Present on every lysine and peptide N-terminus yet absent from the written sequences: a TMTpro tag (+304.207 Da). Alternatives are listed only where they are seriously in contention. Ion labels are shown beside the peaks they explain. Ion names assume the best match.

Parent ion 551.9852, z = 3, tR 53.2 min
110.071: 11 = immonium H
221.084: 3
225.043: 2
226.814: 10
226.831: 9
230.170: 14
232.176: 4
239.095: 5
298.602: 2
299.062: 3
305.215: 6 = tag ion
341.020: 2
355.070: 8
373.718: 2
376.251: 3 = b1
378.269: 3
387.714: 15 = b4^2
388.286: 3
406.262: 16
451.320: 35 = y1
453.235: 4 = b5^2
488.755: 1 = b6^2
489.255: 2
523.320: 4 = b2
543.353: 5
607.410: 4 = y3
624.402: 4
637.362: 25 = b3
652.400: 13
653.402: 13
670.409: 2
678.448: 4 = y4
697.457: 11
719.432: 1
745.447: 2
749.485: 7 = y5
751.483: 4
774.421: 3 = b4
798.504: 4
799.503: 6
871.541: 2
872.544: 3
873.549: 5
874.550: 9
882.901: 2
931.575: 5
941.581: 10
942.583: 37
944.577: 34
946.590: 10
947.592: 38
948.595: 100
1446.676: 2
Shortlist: {"AFNHMAAGVK": "almost certain"}
PTMs: only the fixed ones
Theoretical neutral mass: 1652.9318 Da
Share of listed intensity explained: 23%
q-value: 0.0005
Observed mass: 1652.934 Da

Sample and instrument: Peptides were generated by digestion with trypsin. The data come from Orbitrap Fusion Lumos.